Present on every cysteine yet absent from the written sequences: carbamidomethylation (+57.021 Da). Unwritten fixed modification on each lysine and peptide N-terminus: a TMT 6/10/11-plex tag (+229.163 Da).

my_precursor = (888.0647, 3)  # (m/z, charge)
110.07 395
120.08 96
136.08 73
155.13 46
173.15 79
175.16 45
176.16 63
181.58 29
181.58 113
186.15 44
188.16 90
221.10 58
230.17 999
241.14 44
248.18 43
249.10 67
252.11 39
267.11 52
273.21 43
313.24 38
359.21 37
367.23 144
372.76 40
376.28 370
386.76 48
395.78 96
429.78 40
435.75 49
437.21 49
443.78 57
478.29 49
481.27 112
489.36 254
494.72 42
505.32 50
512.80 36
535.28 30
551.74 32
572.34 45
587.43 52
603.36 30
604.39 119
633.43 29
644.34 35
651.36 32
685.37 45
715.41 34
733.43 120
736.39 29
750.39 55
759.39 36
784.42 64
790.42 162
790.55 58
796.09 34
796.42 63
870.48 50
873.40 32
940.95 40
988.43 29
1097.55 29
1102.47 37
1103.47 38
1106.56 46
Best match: KNANS(+79.97)S(+79.97)FES(+79.97)EHEDLK [0.98]
Molecular formula: C96[13C]12H174N24[15N]3O44P3
Calculated mass: 2661.1734 Da
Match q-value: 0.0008
Protein match: Calcium-dependent protein kinase 7 (PF3D7_1123100, Q8IID2)
Organism: Plasmodium falciparum
Precursor neutral mass: 2661.172 Da
Order not fixed by the main ion series: N2-A3, S5-E10
Peak labels:
ion	m/z
immonium H	110.07
immonium F	120.08
tag ion	230.17
y1	376.28
b3^2	386.76
y5^2	435.75
b4^2	443.78
b5-H3PO4^2	478.29
y2	489.36
b1	587.43
y3	604.39
y4-H2O	715.41
y4	733.43
y5	870.48

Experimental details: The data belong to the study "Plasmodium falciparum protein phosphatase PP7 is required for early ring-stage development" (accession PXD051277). Organism of origin: Plasmodium falciparum 3D7. Conditions of this sample: strain: 3D7 DiCre PP7-HA:loxP; material: schizonts (saponin-lysed parasite pellet); medium: RPMI 1640 with Albumax II in human erythrocytes; extract: SMOAC phosphopeptide enrichment, basic reversed-phase fractionation; tmt channels: vehicle (DMSO) vs rapamycin-induced PP7 disruption, 5 each; fraction: fraction 4. Enzymatic digestion was performed using trypsin. Instrument and fragmentation method: Orbitrap Eclipse, HCD.